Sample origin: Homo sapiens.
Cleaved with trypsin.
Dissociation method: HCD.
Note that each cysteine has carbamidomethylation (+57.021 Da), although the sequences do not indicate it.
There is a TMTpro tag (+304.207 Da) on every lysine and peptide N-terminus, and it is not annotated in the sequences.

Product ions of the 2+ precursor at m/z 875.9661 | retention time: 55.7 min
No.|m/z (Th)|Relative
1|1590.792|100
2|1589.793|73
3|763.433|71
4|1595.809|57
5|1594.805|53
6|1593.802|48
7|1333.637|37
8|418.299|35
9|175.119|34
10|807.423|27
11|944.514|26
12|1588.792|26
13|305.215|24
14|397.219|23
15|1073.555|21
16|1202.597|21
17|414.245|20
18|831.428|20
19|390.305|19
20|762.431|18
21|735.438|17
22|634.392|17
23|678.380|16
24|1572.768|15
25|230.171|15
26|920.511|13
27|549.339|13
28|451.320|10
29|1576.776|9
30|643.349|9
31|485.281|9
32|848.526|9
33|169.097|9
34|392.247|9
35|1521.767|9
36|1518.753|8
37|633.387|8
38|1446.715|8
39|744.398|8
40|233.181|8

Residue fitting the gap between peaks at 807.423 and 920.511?
With a residue mass of 113.084, leucine or isoleucine (L/I) matches the gap of 113.088.

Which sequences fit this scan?
LMEEISTSAAPAAR
P(correct): 99%
Competing matches: none

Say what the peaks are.
175.119 y1; 305.215 whole tag; 390.305 a1; 397.219 y4-NH3; 414.245 y4; 418.299 b1; 485.281 y5; 549.339 b2; 643.349 y7; 678.380 b3; 744.398 y8; 807.423 b4; 831.428 y9; 920.511 b5; 944.514 y10; 1073.555 y11; 1202.597 y12; 1333.637 y13

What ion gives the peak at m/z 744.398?
The ion at m/z 744.398 is y8, corresponding to the last 8 residues (TSAAPAAR), charge 1+.